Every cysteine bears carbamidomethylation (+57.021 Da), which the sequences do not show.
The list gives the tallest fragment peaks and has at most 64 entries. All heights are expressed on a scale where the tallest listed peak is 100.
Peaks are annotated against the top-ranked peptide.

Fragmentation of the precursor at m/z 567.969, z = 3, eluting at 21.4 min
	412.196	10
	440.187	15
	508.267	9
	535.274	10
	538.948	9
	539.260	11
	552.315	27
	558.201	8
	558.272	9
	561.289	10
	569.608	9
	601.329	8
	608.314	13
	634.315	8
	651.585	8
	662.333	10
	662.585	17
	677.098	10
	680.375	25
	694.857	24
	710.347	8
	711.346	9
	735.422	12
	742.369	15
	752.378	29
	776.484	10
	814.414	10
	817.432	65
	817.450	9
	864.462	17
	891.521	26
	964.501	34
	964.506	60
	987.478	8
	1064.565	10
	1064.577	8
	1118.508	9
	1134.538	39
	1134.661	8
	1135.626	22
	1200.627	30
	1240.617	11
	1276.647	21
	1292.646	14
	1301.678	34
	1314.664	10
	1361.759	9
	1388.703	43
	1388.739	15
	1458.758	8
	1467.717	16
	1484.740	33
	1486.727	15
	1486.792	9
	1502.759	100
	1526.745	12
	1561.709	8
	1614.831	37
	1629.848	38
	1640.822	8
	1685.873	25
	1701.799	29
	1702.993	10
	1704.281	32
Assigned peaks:
y_4 552.315
y_5 680.375
y_6 817.432
y_7 964.501
y_9 1200.627
y_10 1301.678
y_11 1388.703
y_11++ 694.857
y_12 1502.759
y_12-H2O 1484.740
int(NSTH) 440.187
Potential peptides:
#1 AKNSTHVFHQYTLR (0.99)
Intensity explained: 35%; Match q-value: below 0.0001; Observed mass: 1700.885 Da

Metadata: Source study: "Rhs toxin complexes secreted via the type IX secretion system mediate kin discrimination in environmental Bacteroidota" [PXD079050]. Material from Chryseobacterium nematophagum was analysed. Conditions of this sample: material: culture supernatant (secreted proteins); time: overnight culture; extract: TCA precipitation. Digestion: trypsin. What were the spectra measured on? timsTOF HT.